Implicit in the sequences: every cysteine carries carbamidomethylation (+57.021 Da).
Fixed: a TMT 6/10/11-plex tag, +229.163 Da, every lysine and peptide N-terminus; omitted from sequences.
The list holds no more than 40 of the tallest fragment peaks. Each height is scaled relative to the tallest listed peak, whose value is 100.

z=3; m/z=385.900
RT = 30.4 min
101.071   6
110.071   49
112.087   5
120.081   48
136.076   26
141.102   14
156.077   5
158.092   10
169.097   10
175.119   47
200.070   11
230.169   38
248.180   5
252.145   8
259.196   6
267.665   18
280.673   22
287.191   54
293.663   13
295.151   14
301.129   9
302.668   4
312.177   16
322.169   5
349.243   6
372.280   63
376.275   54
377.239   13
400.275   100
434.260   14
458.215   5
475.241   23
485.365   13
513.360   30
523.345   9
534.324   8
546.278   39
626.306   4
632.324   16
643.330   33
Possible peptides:
1. GLIPAYHR (99%)
Chemical formula: C51[13C]4H87N14[15N]O12
Theoretical neutral mass: 1154.6763 Da
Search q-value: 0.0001
Species: Homo sapiens
Order not fixed by the main ion series: none
Fragment assignments: [(110.07, "immonium H"), (112.09, "immonium R-NH3"), (136.08, "immonium Y"), (141.10, "internal PA-CO"), (158.09, "y1-NH3"), (169.10, "internal PA"), (175.12, "y1"), (230.17, "cleaved tag"), (259.20, "a1"), (287.19, "b1"), (295.15, "y2-NH3"), (301.13, "internal YH"), (312.18, "y2"), (322.17, "y5^2+"), (372.28, "a2"), (400.28, "b2"), (458.22, "y3-NH3"), (475.24, "y3"), (485.37, "a3"), (513.36, "b3"), (546.28, "y4"), (626.31, "y5-NH3"), (643.33, "y5")]

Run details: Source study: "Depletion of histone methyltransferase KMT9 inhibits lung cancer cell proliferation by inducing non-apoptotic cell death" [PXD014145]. Sample species: Homo sapiens. The sample: strain: A549; material: cells; time: 3 days after transfection; medium: DMEM with 10% fetal calf serum; mixed conditions: siControl and siKMT9alpha knock-down, 4 replicates each. Digestion was done with trypsin. Note that the data were acquired on Q Exactive with HCD fragmentation.